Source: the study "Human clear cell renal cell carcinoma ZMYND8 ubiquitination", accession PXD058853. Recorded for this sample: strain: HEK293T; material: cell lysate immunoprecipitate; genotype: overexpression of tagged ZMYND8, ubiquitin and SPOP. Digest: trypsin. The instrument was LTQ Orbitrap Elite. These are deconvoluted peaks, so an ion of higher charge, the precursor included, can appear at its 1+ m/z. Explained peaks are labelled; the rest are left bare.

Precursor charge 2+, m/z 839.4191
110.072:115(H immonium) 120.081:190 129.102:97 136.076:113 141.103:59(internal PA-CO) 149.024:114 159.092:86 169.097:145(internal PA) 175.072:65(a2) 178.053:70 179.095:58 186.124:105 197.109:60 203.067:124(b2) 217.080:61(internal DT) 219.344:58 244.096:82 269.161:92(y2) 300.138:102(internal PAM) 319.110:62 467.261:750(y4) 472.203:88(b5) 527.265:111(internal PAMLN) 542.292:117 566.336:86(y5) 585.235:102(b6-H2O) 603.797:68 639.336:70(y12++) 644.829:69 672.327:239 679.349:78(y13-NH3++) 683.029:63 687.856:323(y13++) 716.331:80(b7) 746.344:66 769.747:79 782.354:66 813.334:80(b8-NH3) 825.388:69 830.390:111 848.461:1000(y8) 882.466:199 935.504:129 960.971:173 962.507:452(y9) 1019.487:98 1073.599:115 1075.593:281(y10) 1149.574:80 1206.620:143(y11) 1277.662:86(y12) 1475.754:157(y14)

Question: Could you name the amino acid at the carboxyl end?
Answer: It is leucine or isoleucine (L/I).

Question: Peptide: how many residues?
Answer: Its length is 16 residues.

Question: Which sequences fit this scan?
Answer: SDTPAMLNPANVPTHL [99%]

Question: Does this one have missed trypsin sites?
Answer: The peptide contains none.

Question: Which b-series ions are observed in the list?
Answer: b2, b5 and b7.